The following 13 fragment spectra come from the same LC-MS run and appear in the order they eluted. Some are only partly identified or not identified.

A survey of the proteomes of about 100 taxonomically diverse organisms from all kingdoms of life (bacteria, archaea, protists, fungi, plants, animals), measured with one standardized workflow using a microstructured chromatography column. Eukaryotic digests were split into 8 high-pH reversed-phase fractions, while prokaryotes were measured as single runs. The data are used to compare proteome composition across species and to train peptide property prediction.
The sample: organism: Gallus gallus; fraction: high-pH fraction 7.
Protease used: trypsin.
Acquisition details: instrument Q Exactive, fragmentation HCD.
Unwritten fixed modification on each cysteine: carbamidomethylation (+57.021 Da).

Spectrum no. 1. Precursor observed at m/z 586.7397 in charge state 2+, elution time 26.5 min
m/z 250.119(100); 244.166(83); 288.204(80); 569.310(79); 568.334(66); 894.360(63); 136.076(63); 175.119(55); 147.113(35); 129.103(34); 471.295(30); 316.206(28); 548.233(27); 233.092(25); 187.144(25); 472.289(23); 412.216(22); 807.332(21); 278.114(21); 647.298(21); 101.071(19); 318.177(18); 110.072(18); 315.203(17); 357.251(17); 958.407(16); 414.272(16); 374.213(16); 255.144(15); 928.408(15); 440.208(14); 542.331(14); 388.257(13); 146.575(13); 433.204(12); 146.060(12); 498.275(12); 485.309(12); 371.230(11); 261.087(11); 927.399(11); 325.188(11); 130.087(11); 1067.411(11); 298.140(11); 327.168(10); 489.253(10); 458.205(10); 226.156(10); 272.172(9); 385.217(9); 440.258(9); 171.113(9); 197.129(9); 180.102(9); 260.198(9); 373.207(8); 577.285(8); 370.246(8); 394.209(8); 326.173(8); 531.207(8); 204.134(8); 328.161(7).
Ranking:
1) NYSCVDDNGK selected as M+1, secure
Annotation: 147.113 y1, 204.134 y2, 318.177 y3, 433.204 y4, 548.233 y5, 647.298 y6, 807.332 y7, 894.360 y8, 278.114 b2, 129.103 y1-18, 130.087 y1-17, 531.207 y5-17, 261.087 b2-17, 250.119 a2, 136.076 imm. Y

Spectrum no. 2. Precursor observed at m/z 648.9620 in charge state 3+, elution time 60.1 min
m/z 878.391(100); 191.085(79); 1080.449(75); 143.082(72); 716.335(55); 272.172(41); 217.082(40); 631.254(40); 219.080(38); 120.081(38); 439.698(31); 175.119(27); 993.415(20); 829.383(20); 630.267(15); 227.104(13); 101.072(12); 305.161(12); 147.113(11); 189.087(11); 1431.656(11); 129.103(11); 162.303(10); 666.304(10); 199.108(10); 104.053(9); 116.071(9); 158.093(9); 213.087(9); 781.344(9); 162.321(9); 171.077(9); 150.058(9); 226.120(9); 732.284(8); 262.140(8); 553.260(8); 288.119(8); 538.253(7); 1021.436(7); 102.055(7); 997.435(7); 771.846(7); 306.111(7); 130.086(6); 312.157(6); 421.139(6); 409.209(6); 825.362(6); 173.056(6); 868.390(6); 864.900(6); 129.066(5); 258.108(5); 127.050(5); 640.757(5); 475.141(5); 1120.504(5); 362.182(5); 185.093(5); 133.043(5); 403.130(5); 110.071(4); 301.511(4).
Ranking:
1) TDAPQ[Deamidated]PDVVSDEREEEK, favoured
Annotation: 147.113 y1, 1021.436 y8, 1120.504 y9, 1431.656 y12, 716.335 y12^2, 829.383 y14^2, 553.260 y14^3, 864.900 y15^2, 217.082 b2, 288.119 b3, 825.362 b8, 129.103 y1-18, 130.086 y1-17, 771.846 y13-18^2, 189.087 a2, 102.055 imm. E

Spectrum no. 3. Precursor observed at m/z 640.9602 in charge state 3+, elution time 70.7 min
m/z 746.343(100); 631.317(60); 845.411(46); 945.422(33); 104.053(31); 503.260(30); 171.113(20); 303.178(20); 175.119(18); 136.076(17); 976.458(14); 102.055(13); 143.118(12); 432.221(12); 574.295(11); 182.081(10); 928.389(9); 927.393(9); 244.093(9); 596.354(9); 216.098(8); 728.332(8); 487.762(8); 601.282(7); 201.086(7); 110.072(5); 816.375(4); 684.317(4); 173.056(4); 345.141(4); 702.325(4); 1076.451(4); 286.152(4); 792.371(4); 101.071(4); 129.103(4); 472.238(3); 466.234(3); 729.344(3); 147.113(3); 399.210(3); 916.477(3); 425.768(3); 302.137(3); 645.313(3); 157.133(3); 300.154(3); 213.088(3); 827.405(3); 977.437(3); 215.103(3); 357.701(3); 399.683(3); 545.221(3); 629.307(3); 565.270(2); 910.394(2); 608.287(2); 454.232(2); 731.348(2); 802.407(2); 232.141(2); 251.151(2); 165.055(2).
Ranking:
1) VAETAETNEMVN[Deamidated]GAAEQR, secure
Source protein: Spectrin beta chain (SPTBN1, A0A1D5PJY1)
Taxon: Gallus gallus
Annotation: 175.119 y1, 303.178 y2, 432.221 y3, 503.260 y4, 574.295 y5, 631.317 y6, 746.343 y7, 845.411 y8, 976.458 y9, 171.113 b2, 300.154 b3, 472.238 b5, 601.282 b6, 702.325 b7, 816.375 b8, 945.422 b9, 1076.451 b10, 286.152 y2-17, 728.332 y7-18, 827.405 y8-18, 454.232 b5-18, 684.317 b7-18, 927.393 b9-18, 928.389 b9-17, 143.118 a2, 173.056 internal-N[Deamidated]G, 201.086 internal-AE, 215.103 internal-VN[Deamidated], 216.098 internal-TN, 244.093 internal-NE, 302.137 internal-AET, 345.141 internal-ETN, 101.071 imm. Q, 102.055 imm. E, 104.053 imm. M

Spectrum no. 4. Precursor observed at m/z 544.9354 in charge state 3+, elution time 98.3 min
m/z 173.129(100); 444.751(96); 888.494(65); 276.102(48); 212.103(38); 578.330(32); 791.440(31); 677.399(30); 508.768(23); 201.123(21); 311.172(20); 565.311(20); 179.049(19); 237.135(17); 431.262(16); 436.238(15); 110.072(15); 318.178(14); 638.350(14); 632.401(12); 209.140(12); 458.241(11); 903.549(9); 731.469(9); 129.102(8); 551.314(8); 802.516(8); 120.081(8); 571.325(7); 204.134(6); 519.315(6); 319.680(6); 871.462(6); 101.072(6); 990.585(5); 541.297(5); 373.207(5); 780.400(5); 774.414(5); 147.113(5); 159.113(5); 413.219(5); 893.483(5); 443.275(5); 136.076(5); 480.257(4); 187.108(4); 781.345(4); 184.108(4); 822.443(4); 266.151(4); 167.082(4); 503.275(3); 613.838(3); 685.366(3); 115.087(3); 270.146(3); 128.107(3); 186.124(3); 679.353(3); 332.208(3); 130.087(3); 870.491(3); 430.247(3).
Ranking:
1) HVISTGVQHGIPMPC, secure
Annotation: 179.049 y1, 276.102 y2, 237.135 b2, 822.443 b8, 480.257 b9^2, 508.768 b10^2, 565.311 b11^2, 613.838 b12^2, 679.353 b13^2, 332.208 b3-18, 209.140 a2, 101.072 imm. Q, 110.072 imm. H

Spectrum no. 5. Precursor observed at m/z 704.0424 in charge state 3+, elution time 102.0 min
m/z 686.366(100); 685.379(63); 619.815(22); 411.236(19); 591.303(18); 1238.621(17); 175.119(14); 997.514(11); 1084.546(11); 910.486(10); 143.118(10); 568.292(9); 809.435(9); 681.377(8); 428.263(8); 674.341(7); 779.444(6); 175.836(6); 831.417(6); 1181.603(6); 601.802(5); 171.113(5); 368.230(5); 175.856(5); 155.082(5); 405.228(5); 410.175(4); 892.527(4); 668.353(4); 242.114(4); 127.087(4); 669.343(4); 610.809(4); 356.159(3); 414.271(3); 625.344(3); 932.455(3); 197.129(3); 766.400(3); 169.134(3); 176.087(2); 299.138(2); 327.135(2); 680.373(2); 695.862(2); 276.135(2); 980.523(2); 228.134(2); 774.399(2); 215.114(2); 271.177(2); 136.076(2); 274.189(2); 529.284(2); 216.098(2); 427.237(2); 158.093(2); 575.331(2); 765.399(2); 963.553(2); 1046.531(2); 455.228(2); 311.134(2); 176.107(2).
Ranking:
1) ALTHASVVLATNTGASSDGPLK, probable
Annotation: 414.271 y4, 774.399 y8, 831.417 y9, 932.455 y10, 1046.531 y11, 765.399 y16^2, 680.373 b7, 779.444 b8, 892.527 b9, 963.553 b10, 405.228 b4-18, 695.862 b15-17^2

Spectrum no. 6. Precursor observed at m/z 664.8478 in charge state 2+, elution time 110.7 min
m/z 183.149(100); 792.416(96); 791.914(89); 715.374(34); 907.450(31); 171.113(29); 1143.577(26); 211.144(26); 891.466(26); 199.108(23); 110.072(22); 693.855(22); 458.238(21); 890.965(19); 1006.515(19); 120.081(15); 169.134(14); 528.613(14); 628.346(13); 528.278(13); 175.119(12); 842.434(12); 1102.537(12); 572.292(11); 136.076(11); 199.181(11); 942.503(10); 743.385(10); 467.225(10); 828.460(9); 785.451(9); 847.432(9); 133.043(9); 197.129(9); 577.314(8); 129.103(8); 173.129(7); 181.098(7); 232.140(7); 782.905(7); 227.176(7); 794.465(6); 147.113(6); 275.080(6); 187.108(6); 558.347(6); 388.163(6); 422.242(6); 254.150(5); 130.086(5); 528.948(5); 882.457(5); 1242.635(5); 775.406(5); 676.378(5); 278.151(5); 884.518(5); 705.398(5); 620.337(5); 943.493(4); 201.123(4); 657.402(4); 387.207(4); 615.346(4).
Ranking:
1) LLCNLSGLPEGR, probable
Source protein: Protein HGH1 homolog (HGH1, A0A8V0Y6C7)
Taxon: Gallus gallus
Annotation: 175.119 y1, 232.140 y2, 458.238 y4, 628.346 y6, 715.374 y7, 828.460 y8, 942.503 y9, 1102.537 y10, 227.176 b2, 387.207 b3, 199.181 a2, 133.043 imm. C(cam)

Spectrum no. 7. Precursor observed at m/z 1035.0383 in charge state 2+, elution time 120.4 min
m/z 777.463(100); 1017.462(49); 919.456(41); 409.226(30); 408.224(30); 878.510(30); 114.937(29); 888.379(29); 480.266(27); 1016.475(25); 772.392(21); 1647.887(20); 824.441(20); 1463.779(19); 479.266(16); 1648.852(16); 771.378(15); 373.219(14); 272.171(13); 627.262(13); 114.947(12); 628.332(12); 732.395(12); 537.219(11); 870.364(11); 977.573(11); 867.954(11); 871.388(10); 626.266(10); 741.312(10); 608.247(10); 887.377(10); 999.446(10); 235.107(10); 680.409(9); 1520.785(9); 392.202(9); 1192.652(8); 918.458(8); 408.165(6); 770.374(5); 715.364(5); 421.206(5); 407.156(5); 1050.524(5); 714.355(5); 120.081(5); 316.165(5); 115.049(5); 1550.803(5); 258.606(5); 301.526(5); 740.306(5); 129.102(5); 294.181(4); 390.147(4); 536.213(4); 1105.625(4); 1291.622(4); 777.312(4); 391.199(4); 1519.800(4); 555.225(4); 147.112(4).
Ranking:
1) FSVSPSPSSSQVTPPPITPR selected as M+1, secure
Source protein: Dedicator of cytokinesis 1 (DOCK1, A0A8V0X6K0)
Taxon: Gallus gallus
Annotation: 272.171 y2, 373.219 y3, 680.409 y6, 777.463 y7, 878.510 y8, 977.573 y9, 1105.625 y10, 1192.652 y11, 1463.779 y14, 732.395 y14^2, 1550.803 y15, 1647.887 y16, 824.441 y16^2, 867.954 y17^2, 235.107 b2, 421.206 b4, 1291.622 b13, 316.165 b3-18, 771.378 b8-18, 120.081 imm. F

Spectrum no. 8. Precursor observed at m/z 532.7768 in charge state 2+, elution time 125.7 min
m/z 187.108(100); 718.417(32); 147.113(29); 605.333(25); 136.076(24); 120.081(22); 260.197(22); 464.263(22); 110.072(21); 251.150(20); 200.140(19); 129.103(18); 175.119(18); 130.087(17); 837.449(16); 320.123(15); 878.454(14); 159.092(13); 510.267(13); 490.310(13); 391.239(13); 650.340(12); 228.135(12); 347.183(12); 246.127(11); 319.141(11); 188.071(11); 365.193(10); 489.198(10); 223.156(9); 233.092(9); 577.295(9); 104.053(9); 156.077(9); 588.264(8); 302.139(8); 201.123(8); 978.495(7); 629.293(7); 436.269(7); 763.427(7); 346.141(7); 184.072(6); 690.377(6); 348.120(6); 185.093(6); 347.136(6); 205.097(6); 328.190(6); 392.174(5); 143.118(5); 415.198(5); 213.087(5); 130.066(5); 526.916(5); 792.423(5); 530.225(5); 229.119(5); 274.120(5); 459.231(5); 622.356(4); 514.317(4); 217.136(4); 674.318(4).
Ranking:
1) NS[Dehydrated]YLDVMLK, probable
Source protein: Protein disulfide-isomerase A6 (PDIA6, A0A8V0XGH4)
Taxon: Gallus gallus
Annotation: 147.113 y1, 260.197 y2, 391.239 y3, 490.310 y4, 605.333 y5, 718.417 y6, 184.072 b2, 347.136 b3, 674.318 b6, 129.103 y1-18, 130.087 y1-17, 156.077 a2, 319.141 a3, 328.190 internal-LDV, 346.141 internal-DVM, 459.231 internal-LDVM, 104.053 imm. M, 136.076 imm. Y

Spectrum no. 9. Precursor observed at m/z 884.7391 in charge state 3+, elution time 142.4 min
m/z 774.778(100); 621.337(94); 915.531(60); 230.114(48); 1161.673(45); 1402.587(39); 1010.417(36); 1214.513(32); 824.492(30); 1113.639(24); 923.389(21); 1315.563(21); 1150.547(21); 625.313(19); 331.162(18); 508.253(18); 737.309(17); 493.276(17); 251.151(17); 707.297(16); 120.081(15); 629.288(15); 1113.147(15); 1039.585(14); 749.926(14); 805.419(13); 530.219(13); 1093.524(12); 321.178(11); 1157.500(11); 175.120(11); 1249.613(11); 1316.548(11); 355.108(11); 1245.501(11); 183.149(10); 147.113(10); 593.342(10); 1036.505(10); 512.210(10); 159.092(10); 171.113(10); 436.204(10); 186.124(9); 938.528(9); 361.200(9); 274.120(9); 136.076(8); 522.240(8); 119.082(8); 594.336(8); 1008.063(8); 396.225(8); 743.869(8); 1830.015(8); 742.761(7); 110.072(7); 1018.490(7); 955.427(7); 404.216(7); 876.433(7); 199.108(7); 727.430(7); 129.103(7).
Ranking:
1) HLQEIPSSGSNVSTGFSWDWDSSK selected as M+1, secure
Annotation: 147.113 y1, 321.178 y3, 436.204 y4, 737.309 y6, 923.389 y7, 1010.417 y8, 1157.500 y9, 1214.513 y10, 1315.563 y11, 1402.587 y12, 251.151 b2, 508.253 b4, 621.337 b5, 805.419 b7, 1036.505 b10, 1150.547 b11, 1249.613 b12, 625.313 b12^2, 129.103 y1-18, 361.200 b3-18, 1018.490 b10-18, 593.342 a5, 274.120 internal-SW, 530.219 internal-PSSGSN, 110.072 imm. H, 120.081 imm. F, 159.092 imm. W

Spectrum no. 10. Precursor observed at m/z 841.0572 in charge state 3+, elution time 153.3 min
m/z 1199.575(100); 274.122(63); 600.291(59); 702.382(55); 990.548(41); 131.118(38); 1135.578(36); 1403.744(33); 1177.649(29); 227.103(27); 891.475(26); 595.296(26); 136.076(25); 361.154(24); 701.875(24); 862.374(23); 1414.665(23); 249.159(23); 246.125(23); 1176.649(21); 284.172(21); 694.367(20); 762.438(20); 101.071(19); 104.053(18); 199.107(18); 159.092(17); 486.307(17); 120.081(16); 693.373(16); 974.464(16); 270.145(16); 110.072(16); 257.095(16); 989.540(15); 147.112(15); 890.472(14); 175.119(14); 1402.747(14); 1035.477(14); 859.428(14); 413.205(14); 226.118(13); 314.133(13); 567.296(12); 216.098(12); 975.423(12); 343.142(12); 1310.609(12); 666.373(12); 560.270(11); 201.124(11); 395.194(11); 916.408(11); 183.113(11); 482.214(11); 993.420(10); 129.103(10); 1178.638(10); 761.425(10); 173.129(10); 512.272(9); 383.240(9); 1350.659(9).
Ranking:
1) ICSWSLDMLSQPQDSM[Oxidation]ELVHK selected as M+1, secure
Annotation: 147.112 y1, 284.172 y2, 383.240 y3, 859.428 y7, 974.464 y8, 1199.575 y10, 600.291 y10^2, 1414.665 y12, 274.122 b2, 361.154 b3, 862.374 b7, 993.420 b8, 129.103 y1-18, 1135.578 y10-64, 1310.609 y11-17, 1350.659 y12-64, 343.142 b3-18, 246.125 a2, 101.071 imm. Q, 104.053 imm. M, 110.072 imm. H, 159.092 imm. W

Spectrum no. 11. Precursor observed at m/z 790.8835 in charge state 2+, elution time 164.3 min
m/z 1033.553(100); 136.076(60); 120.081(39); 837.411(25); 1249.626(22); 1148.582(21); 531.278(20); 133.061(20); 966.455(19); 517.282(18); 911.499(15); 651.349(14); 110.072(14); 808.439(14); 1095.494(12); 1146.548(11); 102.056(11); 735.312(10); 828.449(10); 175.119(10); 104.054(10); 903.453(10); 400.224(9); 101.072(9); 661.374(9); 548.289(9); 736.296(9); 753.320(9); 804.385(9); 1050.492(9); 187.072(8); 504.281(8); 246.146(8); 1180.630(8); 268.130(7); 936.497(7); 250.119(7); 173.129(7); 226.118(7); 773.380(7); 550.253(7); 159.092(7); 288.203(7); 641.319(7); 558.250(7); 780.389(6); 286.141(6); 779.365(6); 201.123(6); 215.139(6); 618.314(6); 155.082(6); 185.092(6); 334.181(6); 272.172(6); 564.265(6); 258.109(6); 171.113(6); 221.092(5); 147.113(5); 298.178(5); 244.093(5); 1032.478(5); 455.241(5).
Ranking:
1) EGAFSNFPLSPSTIN, secure
Source protein: Nucleolar RNA helicase 2 (LOC423693, A0A8V0ZTR5)
Taxon: Gallus gallus
Annotation: 133.061 y1, 246.146 y2, 531.278 y5, 618.314 y6, 828.449 y8, 187.072 b2, 258.109 b3, 753.320 b7, 1050.492 b10, 735.312 b7-18, 736.296 b7-17, 1032.478 b10-18, 102.056 a1, 268.130 internal-PST-18, 286.141 internal-PST, 298.178 internal-PLS, 120.081 imm. F

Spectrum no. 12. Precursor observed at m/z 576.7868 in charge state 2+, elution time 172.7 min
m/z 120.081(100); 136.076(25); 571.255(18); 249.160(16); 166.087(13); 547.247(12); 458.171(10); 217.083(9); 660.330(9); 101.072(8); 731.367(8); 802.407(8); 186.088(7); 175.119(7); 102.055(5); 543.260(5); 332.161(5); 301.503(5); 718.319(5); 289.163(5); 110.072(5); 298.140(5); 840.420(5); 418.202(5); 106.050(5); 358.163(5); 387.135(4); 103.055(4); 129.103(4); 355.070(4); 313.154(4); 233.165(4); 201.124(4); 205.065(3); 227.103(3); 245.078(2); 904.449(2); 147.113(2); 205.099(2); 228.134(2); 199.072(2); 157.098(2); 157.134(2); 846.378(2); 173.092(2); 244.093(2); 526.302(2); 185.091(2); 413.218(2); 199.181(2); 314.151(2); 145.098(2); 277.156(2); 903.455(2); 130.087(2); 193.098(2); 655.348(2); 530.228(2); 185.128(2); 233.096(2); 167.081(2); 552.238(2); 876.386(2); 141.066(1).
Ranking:
1) ANINIENAFF, favoured
Annotation: 166.087 y1, 313.154 y2, 186.088 b2, 413.218 b4, 526.302 b5, 655.348 b6, 840.420 b8, 102.055 imm. E, 120.081 imm. F

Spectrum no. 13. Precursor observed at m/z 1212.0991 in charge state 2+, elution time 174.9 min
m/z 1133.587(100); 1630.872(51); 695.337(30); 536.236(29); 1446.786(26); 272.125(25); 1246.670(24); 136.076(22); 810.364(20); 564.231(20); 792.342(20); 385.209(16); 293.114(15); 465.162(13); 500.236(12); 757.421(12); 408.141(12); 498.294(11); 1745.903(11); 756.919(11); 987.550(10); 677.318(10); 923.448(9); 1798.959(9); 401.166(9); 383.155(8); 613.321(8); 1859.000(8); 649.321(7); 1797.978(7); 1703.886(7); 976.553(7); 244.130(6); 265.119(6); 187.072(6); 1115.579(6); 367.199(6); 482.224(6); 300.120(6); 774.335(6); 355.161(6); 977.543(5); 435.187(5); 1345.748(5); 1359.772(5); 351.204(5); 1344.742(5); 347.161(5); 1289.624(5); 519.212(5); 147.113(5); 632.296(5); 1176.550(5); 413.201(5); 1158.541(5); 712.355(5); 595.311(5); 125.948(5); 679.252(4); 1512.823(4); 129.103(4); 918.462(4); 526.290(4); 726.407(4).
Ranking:
1) YEDGVLDPSSIIPLIDGGTEGFK selected as M+1, probable
Annotation: 147.113 y1, 351.204 y3, 695.337 y7, 810.364 y8, 923.448 y9, 1133.587 y11, 1246.670 y12, 1446.786 y14, 1630.872 y16, 1745.903 y17, 293.114 b2, 408.141 b3, 465.162 b4, 564.231 b5, 677.318 b6, 792.342 b7, 1176.550 b11, 1289.624 b12, 129.103 y1-18, 1115.579 y11-18, 774.335 b7-18, 1158.541 b11-18, 265.119 a2, 536.236 a5, 649.321 a6, 187.072 internal-EG, 272.125 internal-DGV, 300.120 internal-DPS, 385.209 internal-DGVL, 401.166 internal-EDGV, 413.201 internal-LDPS, 435.187 internal-TEGF, 498.294 internal-PSSII, 136.076 imm. Y